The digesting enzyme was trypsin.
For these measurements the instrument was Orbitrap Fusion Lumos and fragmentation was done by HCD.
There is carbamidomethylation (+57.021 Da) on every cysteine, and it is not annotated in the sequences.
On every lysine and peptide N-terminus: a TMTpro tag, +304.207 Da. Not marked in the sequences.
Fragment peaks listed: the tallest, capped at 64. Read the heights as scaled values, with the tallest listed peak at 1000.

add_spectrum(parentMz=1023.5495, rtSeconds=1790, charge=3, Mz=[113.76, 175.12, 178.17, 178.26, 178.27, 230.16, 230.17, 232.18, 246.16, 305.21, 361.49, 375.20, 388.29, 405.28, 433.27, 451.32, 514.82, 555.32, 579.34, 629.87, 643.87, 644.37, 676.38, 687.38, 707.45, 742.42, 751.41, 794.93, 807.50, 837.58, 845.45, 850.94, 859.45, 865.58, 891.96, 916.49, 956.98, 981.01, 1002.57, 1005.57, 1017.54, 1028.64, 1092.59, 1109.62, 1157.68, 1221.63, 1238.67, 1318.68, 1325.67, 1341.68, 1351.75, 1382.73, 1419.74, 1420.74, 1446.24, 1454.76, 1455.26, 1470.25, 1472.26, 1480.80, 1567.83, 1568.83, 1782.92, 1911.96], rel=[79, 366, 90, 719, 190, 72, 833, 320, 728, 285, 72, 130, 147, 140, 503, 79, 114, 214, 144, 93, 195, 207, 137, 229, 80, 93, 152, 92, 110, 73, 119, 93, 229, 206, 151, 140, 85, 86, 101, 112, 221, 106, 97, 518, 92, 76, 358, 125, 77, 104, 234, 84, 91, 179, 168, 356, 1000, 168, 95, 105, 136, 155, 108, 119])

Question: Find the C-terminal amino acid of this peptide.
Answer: R, arginine.

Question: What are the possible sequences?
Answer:
* QKYEESQSELESSQKEAR [firm]

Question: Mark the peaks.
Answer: y1 (175.12), y2 (246.16), intact tag (305.21), y3 (375.20), a1 (405.28), b1 (433.27), b3²⁺ (514.82), y7²⁺ (555.32), b4²⁺ (579.34), b5²⁺ (643.87), b5²⁺+i (644.37), y9²⁺ (676.38), b6²⁺ (687.38), b7²⁺ (751.41), b8²⁺ (794.93), y4 (807.50), a2 (837.58), b9²⁺ (859.45), b2 (865.58), y13²⁺ (891.96), y6-NH3 (1005.57), prec-H2O³⁺ (1017.54), b3 (1028.64), y7-NH3 (1092.59), y7 (1109.62), b4 (1157.68), y8-NH3 (1221.63), y8 (1238.67), y17²⁺ (1318.68), y9 (1351.75), y10 (1480.80), y11 (1567.83), y11+i (1568.83), y13 (1782.92), y14 (1911.96)

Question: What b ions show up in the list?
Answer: b1, b2, b3, b4, b5, b6, b7, b8 and b9.